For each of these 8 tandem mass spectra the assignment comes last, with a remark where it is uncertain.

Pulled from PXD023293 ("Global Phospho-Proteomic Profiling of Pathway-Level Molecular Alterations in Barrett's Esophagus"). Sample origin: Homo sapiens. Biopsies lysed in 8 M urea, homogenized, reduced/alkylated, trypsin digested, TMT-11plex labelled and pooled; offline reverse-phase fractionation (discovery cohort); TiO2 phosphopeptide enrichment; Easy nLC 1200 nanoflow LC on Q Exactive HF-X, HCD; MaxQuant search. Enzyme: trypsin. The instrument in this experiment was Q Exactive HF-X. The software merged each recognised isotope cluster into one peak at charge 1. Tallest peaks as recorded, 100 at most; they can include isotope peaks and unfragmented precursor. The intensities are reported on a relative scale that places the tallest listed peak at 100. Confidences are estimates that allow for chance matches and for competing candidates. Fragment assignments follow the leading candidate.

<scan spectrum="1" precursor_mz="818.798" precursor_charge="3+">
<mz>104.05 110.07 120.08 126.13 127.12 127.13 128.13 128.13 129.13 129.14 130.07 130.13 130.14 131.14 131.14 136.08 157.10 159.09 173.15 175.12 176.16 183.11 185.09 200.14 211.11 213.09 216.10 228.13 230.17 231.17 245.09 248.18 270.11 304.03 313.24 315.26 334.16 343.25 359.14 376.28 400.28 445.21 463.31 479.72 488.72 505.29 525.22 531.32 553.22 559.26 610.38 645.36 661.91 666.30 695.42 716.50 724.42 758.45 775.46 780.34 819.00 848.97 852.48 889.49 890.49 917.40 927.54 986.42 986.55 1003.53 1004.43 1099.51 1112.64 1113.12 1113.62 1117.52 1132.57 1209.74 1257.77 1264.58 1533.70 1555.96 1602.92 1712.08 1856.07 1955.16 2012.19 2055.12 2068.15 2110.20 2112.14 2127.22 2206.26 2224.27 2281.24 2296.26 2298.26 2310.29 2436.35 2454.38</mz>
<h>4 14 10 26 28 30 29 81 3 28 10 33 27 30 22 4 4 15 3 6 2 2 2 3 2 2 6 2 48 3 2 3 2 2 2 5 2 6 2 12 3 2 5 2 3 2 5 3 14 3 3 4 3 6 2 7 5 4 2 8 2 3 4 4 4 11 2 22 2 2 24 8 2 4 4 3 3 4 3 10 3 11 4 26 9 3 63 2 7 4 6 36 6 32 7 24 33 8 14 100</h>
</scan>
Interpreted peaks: 376.28 [y1 +K[TMT6plex]], 463.31 [y2 +S], 610.38 [y3 +F], 724.42 [y4 +N], 852.48 [y5 +Q], 1209.74 [y6 +K[TMT6plex]], 661.91 [y7++ +L], 848.97 [y10++ +MNE], 2055.12 [y13 +MNL], 2112.14 [y14 +G], 343.25 [b1 +[TMT6plex]-L], 400.28 [b2 +G], 531.32 [b3 +M], 645.36 [b4 +N], 758.45 [b5 +L], 889.49 [b6 +M], 1003.53 [b7 +N], 1132.57 [b8 +E], 1602.92 [b10 +LK[TMT6plex]], 315.26 [a1], 2454.38 [parent], 104.05 [imm(M)], 120.08 [imm(F)], 230.17 [cleaved tag], 126.13 [reporter ion], 127.12 [reporter ion], 127.13 [reporter ion], 128.13 [reporter ion], 128.13 [reporter ion], 129.13 [reporter ion], 129.14 [reporter ion], 130.13 [reporter ion], 130.14 [reporter ion], 131.14 [reporter ion], 131.14 [reporter ion], 231.17 [cleaved tag isotope]
Best match: [TMT6plex]-LGMNLMNELK[TMT6plex]QNFSK[TMT6plex]
Probability correct: 0.90
Could also be: none
Molecular formula: C100[13C]12H187N24[15N]3O29S2; Species: Homo sapiens; Order not fixed by the main ion series: none

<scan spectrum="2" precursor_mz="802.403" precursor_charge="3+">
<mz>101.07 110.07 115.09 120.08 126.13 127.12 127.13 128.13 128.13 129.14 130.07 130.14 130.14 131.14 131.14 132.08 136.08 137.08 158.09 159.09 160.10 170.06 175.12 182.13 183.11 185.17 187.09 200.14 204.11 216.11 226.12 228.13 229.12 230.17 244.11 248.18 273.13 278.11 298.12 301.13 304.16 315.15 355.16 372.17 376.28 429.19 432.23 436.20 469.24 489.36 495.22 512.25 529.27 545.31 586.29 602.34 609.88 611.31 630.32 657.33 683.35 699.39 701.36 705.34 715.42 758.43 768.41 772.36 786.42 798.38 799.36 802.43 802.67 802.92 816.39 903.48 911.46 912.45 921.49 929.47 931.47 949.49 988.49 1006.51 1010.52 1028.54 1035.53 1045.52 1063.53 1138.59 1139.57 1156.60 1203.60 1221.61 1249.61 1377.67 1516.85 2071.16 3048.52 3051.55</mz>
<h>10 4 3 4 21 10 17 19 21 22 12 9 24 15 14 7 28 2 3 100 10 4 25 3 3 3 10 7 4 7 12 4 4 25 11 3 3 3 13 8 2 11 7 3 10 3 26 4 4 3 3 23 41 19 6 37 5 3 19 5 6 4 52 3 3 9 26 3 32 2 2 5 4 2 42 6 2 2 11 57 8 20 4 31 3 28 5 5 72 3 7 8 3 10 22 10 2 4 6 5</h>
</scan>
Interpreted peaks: 175.12 [y1 +R], 304.16 [y2 +E], 529.27 [y4 +PQ], 630.32 [y5 +T], 701.36 [y6 +A], 816.39 [y7 +D], 929.47 [y8 +L], 1028.54 [y9 +V], 1156.60 [y10 +Q], 432.23 [b2 +[TMT6plex]-SD], 545.31 [b3 +L], 602.34 [b4 +G], 699.39 [b5 +P], 786.42 [b6 +S], 949.49 [b7 +Y], 1006.51 [b8 +G], 1063.53 [b9 +G], 1249.61 [b10 +W], 1377.67 [b11 +Q], 158.09 [y1-NH3], 512.25 [y4-NH3], 683.35 [y6-H2O], 798.38 [y7-H2O], 799.36 [y7-NH3], 911.46 [y8-H2O], 1010.52 [y9-H2O], 1138.59 [y10-H2O], 1139.57 [y10-NH3], 768.41 [b6-H2O], 931.47 [b7-H2O], 988.49 [b8-H2O], 1045.52 [b9-H2O], 758.43 [a6], 921.49 [a7], 1035.53 [a9], 1221.61 [a10], 200.14 [QV-CO internal], 216.11 [GW-CO internal], 226.12 [PQ internal], 228.13 [QV internal], 229.12 [DL internal], 244.11 [GW internal], 278.11 [YGG internal], 301.13 [GGW internal], 315.15 [WQ internal], 355.16 [PQE internal], 372.17 [GWQ internal], 429.19 [GGWQ internal], 101.07 [imm(Q)], 136.08 [imm(Y)], 159.09 [imm(W)], 230.17 [cleaved tag], 126.13 [reporter ion], 127.12 [reporter ion], 127.13 [reporter ion], 128.13 [reporter ion], 128.13 [reporter ion], 129.14 [reporter ion], 130.14 [reporter ion], 130.14 [reporter ion], 131.14 [reporter ion], 131.14 [reporter ion], 137.08 [imm(Y) isotope], 160.10 [imm(W) isotope]
Best match: [TMT6plex]-SDLGPSYGGWQVLDATPQER
Probability correct: 0.99
Could also be: none
Molecular formula: C103[13C]4H162N27[15N]O35; Species: Homo sapiens; Order not fixed by the main ion series: S1-D2, P17-Q18

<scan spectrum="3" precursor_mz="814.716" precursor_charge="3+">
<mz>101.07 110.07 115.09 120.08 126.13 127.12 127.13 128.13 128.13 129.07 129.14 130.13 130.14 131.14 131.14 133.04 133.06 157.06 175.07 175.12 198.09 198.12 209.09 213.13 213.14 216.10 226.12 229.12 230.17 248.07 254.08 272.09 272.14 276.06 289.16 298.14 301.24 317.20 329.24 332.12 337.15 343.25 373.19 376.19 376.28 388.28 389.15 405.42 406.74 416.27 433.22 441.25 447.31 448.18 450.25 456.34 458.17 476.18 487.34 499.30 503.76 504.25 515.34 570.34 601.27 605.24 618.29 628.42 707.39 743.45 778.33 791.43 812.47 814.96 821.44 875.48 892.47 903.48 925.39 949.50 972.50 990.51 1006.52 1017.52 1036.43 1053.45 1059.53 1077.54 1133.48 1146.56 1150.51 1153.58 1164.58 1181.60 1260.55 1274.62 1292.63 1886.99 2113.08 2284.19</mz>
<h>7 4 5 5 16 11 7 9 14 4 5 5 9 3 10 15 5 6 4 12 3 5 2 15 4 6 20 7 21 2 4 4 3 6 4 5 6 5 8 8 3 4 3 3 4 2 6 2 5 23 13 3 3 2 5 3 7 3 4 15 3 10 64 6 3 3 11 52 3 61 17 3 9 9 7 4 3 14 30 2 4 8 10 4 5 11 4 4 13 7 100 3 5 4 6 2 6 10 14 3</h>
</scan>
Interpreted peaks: 175.12 [y1 +R], 289.16 [y2 +N], 376.19 [y3 +S], 433.22 [y4 +G], 504.25 [y5 +A], 618.29 [y6 +N], 778.33 [y7 +C[Carbamidomethyl]], 925.39 [y8 +F], 1053.45 [y9 +Q], 1150.51 [y10 +P], 317.20 [b1 +[TMT6plex]-S], 416.27 [b2 +V], 515.34 [b3 +V], 628.42 [b4 +I], 743.45 [b5 +D], 903.48 [b6 +C[Carbamidomethyl]], 990.51 [b7 +S], 1077.54 [b8 +S], 1164.58 [b9 +S], 1292.63 [b10 +Q], 272.14 [y2-NH3], 601.27 [y6-NH3], 1036.43 [y9-NH3], 1133.48 [y10-NH3], 1260.55 [y11-H2O], 972.50 [b7-H2O], 1059.53 [b8-H2O], 1146.56 [b9-H2O], 1274.62 [b10-H2O], 388.28 [a2], 487.34 [a3], 875.48 [a6], 129.07 [AG internal], 157.06 [SS-H2O internal], 175.07 [SS internal], 198.09 [SQ-H2O internal], 198.12 [QP-CO internal], 216.10 [SQ internal], 226.12 [QP internal], 229.12 [ID internal], 248.07 [C[Carbamidomethyl]S internal], 276.06 [DC[Carbamidomethyl] internal], 373.19 [PQF internal], 389.15 [IDC[Carbamidomethyl] internal], 476.18 [IDC[Carbamidomethyl]S internal], 101.07 [imm(Q)], 120.08 [imm(F)], 133.04 [imm(C(cam))], 230.17 [cleaved tag], 126.13 [reporter ion], 127.12 [reporter ion], 127.13 [reporter ion], 128.13 [reporter ion], 128.13 [reporter ion], 129.14 [reporter ion], 130.13 [reporter ion], 130.14 [reporter ion], 131.14 [reporter ion], 131.14 [reporter ion]
Best match: [TMT6plex]-SVVIDC[Carbamidomethyl]SSSQPQFC[Carbamidomethyl]NAGSNR
Probability correct: 0.99
Could also be: none
Molecular formula: C96[13C]4H161N30[15N]O36S2; Species: Homo sapiens; Order not fixed by the main ion series: none

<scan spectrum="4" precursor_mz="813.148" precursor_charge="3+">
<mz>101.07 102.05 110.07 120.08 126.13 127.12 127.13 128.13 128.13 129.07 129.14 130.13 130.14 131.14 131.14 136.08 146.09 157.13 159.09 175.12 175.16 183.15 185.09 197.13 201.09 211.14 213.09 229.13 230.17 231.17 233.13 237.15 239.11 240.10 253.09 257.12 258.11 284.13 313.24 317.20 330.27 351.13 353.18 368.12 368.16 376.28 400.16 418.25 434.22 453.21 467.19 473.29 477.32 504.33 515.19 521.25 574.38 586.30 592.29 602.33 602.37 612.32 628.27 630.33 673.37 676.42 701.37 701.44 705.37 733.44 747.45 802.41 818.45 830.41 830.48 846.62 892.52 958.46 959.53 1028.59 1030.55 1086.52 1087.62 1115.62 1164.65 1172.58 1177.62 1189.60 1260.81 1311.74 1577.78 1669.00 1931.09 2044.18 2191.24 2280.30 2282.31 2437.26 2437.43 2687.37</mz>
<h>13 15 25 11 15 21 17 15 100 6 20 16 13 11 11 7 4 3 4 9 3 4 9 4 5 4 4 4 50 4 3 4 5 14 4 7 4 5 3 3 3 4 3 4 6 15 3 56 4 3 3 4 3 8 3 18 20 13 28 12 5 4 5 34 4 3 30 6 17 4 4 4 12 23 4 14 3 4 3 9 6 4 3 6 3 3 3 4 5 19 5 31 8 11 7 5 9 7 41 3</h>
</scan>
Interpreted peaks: 376.28 [y1 +K[TMT6plex]], 846.62 [y3 +K[TMT6plex]I], 1260.81 [y6 +WID], 602.37 [b4], 701.44 [b5 +V], 830.48 [b6 +E], 959.53 [b7 +E], 1030.55 [b8 +A], 1177.62 [b9 +F], 574.38 [a4], 2437.43 [parent], 102.05 [imm(E)], 120.08 [imm(F)], 159.09 [imm(W)], 230.17 [cleaved tag], 126.13 [reporter ion], 127.12 [reporter ion], 127.13 [reporter ion], 128.13 [reporter ion], 128.13 [reporter ion], 129.14 [reporter ion], 130.13 [reporter ion], 130.14 [reporter ion], 131.14 [reporter ion], 131.14 [reporter ion], 231.17 [cleaved tag isotope]
Best match: [TMT6plex]-TGTLVEEAFWIDK[TMT6plex]IK[TMT6plex]
Probability correct: 0.90
Could also be: none
Molecular formula: C106[13C]12H188N21[15N]3O30; Species: Homo sapiens; Order not fixed by the main ion series: T1-L4, W10-D12, K13-I14

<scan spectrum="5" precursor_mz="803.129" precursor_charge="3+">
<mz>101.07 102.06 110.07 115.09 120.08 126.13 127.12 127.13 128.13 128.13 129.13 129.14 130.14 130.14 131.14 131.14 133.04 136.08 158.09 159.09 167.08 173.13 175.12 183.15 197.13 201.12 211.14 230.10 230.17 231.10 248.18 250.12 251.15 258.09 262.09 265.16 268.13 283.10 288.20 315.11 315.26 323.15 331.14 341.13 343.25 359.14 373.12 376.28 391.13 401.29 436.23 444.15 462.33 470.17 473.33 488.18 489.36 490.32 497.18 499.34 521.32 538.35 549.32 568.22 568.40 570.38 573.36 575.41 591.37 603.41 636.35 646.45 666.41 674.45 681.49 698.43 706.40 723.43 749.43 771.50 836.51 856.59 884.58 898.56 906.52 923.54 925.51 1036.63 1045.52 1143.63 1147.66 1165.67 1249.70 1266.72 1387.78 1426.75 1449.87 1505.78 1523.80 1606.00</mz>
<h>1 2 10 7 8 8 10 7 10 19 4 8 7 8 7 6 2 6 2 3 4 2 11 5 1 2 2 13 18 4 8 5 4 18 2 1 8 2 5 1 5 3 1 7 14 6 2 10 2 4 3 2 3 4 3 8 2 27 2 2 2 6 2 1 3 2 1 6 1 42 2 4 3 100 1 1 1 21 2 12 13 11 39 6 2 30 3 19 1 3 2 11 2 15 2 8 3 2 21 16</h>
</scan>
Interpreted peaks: 175.12 [y1 +R], 288.20 [y2 +L], 401.29 [y3 +L], 538.35 [y4 +H], 666.41 [y5 +Q], 723.43 [y6 +G], 836.51 [y7 +L], 923.54 [y8 +S], 1036.63 [y9 +L], 1165.67 [y10 +E], 1266.72 [y11 +T], 1426.75 [y12 +C[Carbamidomethyl]], 1523.80 [y13 +P], 343.25 [b1 +[TMT6plex]-L], 490.32 [b2 +F], 603.41 [b3 +L], 674.45 [b4 +A], 771.50 [b5 +P], 884.58 [b6 +L], 158.09 [y1-NH3], 521.32 [y4-NH3], 706.40 [y6-NH3], 906.52 [y8-NH3], 1147.66 [y10-H2O], 1249.70 [y11-NH3], 1505.78 [y13-H2O], 315.26 [a1], 462.33 [a2], 575.41 [a3], 646.45 [a4], 856.59 [a6], 173.13 [LS-CO internal], 183.15 [PL-CO internal], 201.12 [LS internal], 211.14 [PL internal], 230.10 [PC[Carbamidomethyl]-CO internal], 231.10 [TE internal], 251.15 [HL internal], 258.09 [PC[Carbamidomethyl] internal], 262.09 [C[Carbamidomethyl]T internal], 323.15 [GQH internal], 341.13 [PC[Carbamidomethyl]T-H2O internal], 359.14 [PC[Carbamidomethyl]T internal], 373.12 [C[Carbamidomethyl]TE-H2O internal], 391.13 [C[Carbamidomethyl]TE internal], 436.23 [LGQH internal], 488.18 [PC[Carbamidomethyl]TE internal], 101.07 [imm(Q)], 102.06 [imm(E)], 110.07 [imm(H)], 120.08 [imm(F)], 133.04 [imm(C(cam))], 230.17 [cleaved tag], 126.13 [reporter ion], 127.12 [reporter ion], 127.13 [reporter ion], 128.13 [reporter ion], 128.13 [reporter ion], 129.13 [reporter ion], 129.14 [reporter ion], 130.14 [reporter ion], 130.14 [reporter ion], 131.14 [reporter ion], 131.14 [reporter ion]
Best match: [TMT6plex]-LFLAPLPC[Carbamidomethyl]TELSLGQHLLR
Probability correct: 0.99
Could also be: none
Molecular formula: C108[13C]4H184N27[15N]O28S; Order not fixed by the main ion series: none

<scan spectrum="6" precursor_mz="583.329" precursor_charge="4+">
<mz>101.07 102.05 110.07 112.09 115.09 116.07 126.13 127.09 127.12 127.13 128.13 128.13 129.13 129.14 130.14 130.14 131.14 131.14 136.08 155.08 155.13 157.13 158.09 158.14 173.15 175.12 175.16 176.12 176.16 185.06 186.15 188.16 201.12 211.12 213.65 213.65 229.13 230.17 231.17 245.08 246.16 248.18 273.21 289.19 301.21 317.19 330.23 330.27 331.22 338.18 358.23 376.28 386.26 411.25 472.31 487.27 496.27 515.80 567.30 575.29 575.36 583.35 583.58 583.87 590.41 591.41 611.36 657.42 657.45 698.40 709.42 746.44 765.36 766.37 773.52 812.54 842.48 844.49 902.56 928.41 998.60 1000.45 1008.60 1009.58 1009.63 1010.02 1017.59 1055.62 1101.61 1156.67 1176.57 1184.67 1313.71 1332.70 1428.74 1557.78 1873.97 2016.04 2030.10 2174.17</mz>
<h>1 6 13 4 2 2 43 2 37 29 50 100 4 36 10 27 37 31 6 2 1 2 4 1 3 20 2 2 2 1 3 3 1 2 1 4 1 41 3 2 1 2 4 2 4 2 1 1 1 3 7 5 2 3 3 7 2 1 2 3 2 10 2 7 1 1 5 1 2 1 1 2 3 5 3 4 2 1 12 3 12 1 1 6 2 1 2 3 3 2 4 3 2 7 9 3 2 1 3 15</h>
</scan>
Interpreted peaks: 175.12 [y1 +R], 246.16 [y2 +A], 317.19 [y3 +A], 773.52 [y5 +VK[TMT6plex]], 902.56 [y6 +E], 1017.59 [y7 +D], 1332.70 [y10 +GEE], 2030.10 [y15], 301.21 [b1 +[TMT6plex]-A], 358.23 [b2 +G], 812.54 [b4 +PK[TMT6plex]], 998.60 [b6 +AD], 1055.62 [b7 +G], 1184.67 [b8 +E], 1313.71 [b9 +E], 1428.74 [b10 +D], 1557.78 [b11 +E], 158.09 [y1-NH3], 229.13 [y2-NH3], 657.42 [y4-NH3], 273.21 [a1], 330.23 [a2], 1156.67 [a8], 698.40 [PK[TMT6plex]ADG internal], 102.05 [imm(E)], 112.09 [imm(R-NH3)], 230.17 [cleaved tag], 126.13 [reporter ion], 127.12 [reporter ion], 127.13 [reporter ion], 128.13 [reporter ion], 128.13 [reporter ion], 129.13 [reporter ion], 129.14 [reporter ion], 130.14 [reporter ion], 130.14 [reporter ion], 131.14 [reporter ion], 131.14 [reporter ion], 176.12 [y1 isotope], 231.17 [cleaved tag isotope]
Best match: [TMT6plex]-AGPK[TMT6plex]ADGEEDEVK[TMT6plex]AAR
Probability correct: 0.99
Could also be: none
Molecular formula: C91[13C]12H171N24[15N]3O33; Species: Homo sapiens; Order not fixed by the main ion series: P3-K4, A5-D6, V12-K13

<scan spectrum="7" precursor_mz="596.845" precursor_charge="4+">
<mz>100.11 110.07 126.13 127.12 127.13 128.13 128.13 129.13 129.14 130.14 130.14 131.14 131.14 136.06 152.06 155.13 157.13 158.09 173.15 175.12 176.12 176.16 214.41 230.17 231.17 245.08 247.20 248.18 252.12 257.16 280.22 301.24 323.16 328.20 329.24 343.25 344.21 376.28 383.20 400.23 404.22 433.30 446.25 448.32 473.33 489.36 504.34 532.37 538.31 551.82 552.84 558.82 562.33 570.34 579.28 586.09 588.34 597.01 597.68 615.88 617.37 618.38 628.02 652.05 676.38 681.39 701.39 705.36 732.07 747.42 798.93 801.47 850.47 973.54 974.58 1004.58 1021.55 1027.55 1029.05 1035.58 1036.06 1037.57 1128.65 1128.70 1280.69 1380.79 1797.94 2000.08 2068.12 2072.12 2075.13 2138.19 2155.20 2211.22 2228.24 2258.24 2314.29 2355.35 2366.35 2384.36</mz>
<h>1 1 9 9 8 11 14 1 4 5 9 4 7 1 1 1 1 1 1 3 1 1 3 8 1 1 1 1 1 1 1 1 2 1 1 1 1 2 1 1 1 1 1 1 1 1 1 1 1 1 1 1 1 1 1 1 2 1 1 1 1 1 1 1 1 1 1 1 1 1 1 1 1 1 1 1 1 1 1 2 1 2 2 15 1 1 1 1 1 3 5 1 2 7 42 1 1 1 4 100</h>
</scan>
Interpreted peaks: 376.28 [y1 +K[TMT6plex]], 504.34 [y2 +Q], 618.38 [y3 +N], 747.42 [y4 +E], 552.84 [y5++ +K[TMT6plex]], 617.37 [y6++ +E], 1380.79 [y7 +F], 798.93 [y9++ +SE], 652.05 [y10+++ +K[TMT6plex]], 344.21 [b1 +[TMT6plex]-N], 1004.58 [b5], 1280.69 [b7 +FE], 2384.36 [parent], 230.17 [cleaved tag], 126.13 [reporter ion], 127.12 [reporter ion], 127.13 [reporter ion], 128.13 [reporter ion], 128.13 [reporter ion], 129.13 [reporter ion], 129.14 [reporter ion], 130.14 [reporter ion], 130.14 [reporter ion], 131.14 [reporter ion], 131.14 [reporter ion], 231.17 [cleaved tag isotope]
Best match: [TMT6plex]-NSK[TMT6plex]SEFEK[TMT6plex]ENQK[TMT6plex]
Probability correct: 0.60
Could also be: none

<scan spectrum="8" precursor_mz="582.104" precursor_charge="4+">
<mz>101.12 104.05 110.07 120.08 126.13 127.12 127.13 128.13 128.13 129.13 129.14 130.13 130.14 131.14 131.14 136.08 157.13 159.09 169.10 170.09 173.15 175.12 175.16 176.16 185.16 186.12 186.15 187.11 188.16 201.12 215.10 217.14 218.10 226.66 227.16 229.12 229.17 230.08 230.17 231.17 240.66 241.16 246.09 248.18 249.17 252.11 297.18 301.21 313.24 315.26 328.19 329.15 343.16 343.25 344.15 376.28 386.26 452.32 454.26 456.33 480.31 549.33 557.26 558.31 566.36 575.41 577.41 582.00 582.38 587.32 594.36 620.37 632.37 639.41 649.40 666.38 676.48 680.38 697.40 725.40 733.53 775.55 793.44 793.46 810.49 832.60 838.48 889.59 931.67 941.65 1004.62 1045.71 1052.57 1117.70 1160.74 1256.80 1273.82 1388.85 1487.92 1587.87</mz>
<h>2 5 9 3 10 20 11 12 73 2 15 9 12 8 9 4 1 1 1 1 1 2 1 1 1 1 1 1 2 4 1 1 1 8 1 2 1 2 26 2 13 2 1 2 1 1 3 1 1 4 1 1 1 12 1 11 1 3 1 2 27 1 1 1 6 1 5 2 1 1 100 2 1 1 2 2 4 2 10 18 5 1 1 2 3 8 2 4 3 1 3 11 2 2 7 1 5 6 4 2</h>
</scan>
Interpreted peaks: 376.28 [y1 +K[TMT6plex]], 733.53 [y2 +K[TMT6plex]], 832.60 [y3 +V], 931.67 [y4 +V], 1045.71 [y5 +N], 1160.74 [y6 +D], 1273.82 [y7 +L], 1388.85 [y8 +D], 1487.92 [y9 +V], 343.25 [b1 +[TMT6plex]-L], 480.31 [b2 +H], 240.66 [b2++], 594.36 [b3 +N], 725.40 [b4 +M], 838.48 [b5 +I], 1052.57 [b7 +VD], 1256.80 [y7-NH3], 315.26 [a1], 452.32 [a2], 566.36 [a3], 697.40 [a4], 810.49 [a5], 187.11 [VD-CO internal], 201.12 [DL-CO internal], 215.10 [VD internal], 218.10 [NM-CO internal], 229.12 [DL internal], 230.08 [DN internal], 246.09 [NM internal], 252.11 [HN internal], 328.19 [IVD internal], 329.15 [DNV internal], 343.16 [LDN internal], 344.15 [DLD internal], 104.05 [imm(M)], 110.07 [imm(H)], 230.17 [cleaved tag], 126.13 [reporter ion], 127.12 [reporter ion], 127.13 [reporter ion], 128.13 [reporter ion], 128.13 [reporter ion], 129.13 [reporter ion], 129.14 [reporter ion], 130.13 [reporter ion], 130.14 [reporter ion], 131.14 [reporter ion], 131.14 [reporter ion], 231.17 [cleaved tag isotope], 241.16 [b2++ isotope]
Best match: [TMT6plex]-LHNMIVDLDNVVK[TMT6plex]K[TMT6plex]
Probability correct: 0.99
Could also be: none
Molecular formula: C96[13C]12H184N23[15N]3O27S; Species: Homo sapiens; Order not fixed by the main ion series: none